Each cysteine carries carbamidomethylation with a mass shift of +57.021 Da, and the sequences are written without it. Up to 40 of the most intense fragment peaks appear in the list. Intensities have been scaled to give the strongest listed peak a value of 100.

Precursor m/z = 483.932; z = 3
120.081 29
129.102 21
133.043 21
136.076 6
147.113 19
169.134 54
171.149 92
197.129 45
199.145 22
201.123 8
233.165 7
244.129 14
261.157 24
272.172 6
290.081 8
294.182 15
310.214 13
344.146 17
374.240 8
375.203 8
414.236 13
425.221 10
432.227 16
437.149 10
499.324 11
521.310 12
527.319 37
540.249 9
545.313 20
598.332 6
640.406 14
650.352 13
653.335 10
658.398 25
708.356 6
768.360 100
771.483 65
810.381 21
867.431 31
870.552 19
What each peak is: b5 at 527.32; immonium F at 120.08; y2 at 261.16; immonium C(cam) at 133.04; y6 at 810.38; y1-H2O at 129.10; y1 at 147.11; b2 at 244.13; b6 at 640.41; b4 at 414.24; y5 at 650.35; y4 at 521.31; a5 at 499.32; internal-CEF at 437.15; internal-FIN at 375.20; y3 at 374.24
Proposed peptides: {"KDGIILCEFINK": "firm"}
Modifications: only the fixed ones
Monoisotopic mass: 1448.7697 Da
Share of listed intensity explained: 31%
Cleavages seen: 9 of 11
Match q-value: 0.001
Protein: Calponin-1 (Cnn1, Q08091)
Taxon: Mus musculus
Specificity: one end was not made by the enzyme

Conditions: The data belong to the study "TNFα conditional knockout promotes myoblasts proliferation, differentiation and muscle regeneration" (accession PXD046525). The sample was obtained from Mus musculus. Conditions of this sample: material: primary myoblasts; genotype: floxed control (Tnf flox); time: 2 days differentiation; extract: nuclear protein fraction. Digested with trypsin. Note that the data were acquired on Orbitrap Exploris 480 with HCD fragmentation.